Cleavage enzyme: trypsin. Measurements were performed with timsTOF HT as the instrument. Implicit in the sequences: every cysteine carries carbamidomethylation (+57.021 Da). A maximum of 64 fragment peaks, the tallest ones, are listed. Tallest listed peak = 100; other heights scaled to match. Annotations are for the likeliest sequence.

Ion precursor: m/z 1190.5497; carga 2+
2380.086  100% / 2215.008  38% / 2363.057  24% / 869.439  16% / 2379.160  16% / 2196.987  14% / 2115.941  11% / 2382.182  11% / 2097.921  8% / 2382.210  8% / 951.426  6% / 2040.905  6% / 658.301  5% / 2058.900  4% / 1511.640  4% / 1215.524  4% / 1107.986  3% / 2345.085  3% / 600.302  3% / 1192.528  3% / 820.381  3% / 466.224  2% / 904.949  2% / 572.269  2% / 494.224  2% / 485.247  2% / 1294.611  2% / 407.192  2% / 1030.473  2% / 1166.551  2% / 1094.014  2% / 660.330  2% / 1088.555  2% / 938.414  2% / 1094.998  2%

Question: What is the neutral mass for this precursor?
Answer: (m/z − 1.00728) × 2 = 2379.085 Da.

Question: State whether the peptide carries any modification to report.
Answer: None to report.

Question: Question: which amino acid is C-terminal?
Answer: Phenylalanine (F).

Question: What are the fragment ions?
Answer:
| m/z | ion |
|---|---|
| 485.247 | y4 |
| 572.269 | y5 +S |
| 869.439 | y8 +PIS |
| 1215.524 | y11 +EGC |
| 600.302 | b5 |
| 820.381 | b7 +GY |
| 951.426 | b8 +M |
| 1294.611 | b11 +TIE |
| 1511.640 | b13 +GC |
| 2058.900 | b18 |
| 2115.941 | b19 +G |
| 2215.008 | b20 +V |
| 1107.986 | b20++ |
| 2040.905 | b18-H2O |
| 2097.921 | b19-H2O |
| 2196.987 | b20-H2O |
| 2380.086 | p |
| 407.192 | internal-SYGV |

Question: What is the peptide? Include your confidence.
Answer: KIDENGYMTIEGCPISSYGVF
Probability correct: 0.99

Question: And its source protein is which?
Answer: Virion protein (A0A6M4B745, Pseudomonas phage), residues 7 to 27.